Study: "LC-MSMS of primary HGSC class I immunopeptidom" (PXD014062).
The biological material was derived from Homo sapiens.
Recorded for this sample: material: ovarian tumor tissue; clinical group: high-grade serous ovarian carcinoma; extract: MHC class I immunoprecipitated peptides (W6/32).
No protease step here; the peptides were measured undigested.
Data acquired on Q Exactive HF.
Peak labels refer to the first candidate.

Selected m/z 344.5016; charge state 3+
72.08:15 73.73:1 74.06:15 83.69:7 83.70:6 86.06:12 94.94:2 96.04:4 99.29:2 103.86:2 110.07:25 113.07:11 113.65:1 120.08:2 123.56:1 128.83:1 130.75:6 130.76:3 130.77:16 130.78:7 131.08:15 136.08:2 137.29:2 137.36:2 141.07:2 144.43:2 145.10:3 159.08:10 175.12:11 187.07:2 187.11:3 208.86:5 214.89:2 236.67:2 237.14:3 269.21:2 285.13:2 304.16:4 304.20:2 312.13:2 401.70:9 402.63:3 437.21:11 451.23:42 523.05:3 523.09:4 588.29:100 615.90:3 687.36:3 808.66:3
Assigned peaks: y1 (175.12), y2 (304.16), y3 (451.23), y4 (588.29), y5 (687.36), y6++ (401.70), y7++ (437.21), b2 (159.08), b2-H2O (141.07), a2 (131.08), AD internal (187.07), VH internal (237.14), HF internal (285.13), imm. V (72.08), imm. T (74.06), imm. H (110.07), imm. F (120.08)
Peptide candidates:
#1 GTADVHFER	almost certain
PTMs: none
Elemental formula: C44H66N14O15
Calculated mass: 1030.4832 Da
Intensity explained: 68%
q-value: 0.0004
Organism: Homo sapiens
Order taken from the database: G1-T2